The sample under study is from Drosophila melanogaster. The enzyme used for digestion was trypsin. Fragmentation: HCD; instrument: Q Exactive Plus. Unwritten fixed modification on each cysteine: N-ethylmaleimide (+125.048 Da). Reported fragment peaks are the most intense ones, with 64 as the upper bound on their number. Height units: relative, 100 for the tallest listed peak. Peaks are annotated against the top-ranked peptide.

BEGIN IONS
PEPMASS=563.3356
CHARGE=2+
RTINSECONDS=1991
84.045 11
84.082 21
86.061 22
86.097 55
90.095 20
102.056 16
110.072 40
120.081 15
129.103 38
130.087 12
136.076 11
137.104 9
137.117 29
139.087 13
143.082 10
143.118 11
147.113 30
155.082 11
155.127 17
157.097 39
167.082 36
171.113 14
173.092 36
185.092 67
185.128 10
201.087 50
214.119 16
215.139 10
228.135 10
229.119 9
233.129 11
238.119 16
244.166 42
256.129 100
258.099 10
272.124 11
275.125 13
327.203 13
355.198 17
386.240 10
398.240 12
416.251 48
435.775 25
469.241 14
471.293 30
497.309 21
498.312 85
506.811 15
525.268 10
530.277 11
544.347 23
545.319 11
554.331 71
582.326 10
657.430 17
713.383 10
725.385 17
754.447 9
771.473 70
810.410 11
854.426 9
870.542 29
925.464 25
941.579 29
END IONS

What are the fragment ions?
147.113 is y1 +K; 416.251 is y4 +PTA; 544.347 is y5 +K; 657.430 is y6 +I; 771.473 is y7 +N; 386.240 is y7(2+); 870.542 is y8 +V; 435.775 is y8(2+); 941.579 is y9 +A; 471.293 is y9(2+); 506.811 is y10(2+) +A; 185.092 is b2 +(+42.01)-AA; 256.129 is b3 +A; 355.198 is b4 +V; 469.241 is b5 +N; 582.326 is b6 +I; 129.103 is y1-H2O; 130.087 is y1-NH3; 398.240 is y4-H2O; 754.447 is y7-NH3; 167.082 is b2-H2O; 238.119 is b3-H2O; 86.061 is a1; 157.097 is a2; 228.135 is a3; 327.203 is a4; 554.331 is p-H2O(2+); 143.082 is int(AA); 143.118 is int(AV-CO); 155.082 is int(TA-H2O); 171.113 is int(AV); 173.092 is int(TA); 214.119 is int(VN); 84.082 is Imm-K-NH3; 86.097 is Imm-L/I

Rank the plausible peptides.
1) (+42.01)-AAAVNIKPTAK | 0.85
2) anything else | 0.15

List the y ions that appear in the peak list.
y1, y4, y5, y6, y7, y8, y9 and y10.

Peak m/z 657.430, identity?
The ion y6 gives the peak at m/z 657.430; it corresponds to the last 6 residues (IKPTAK), charge 1+.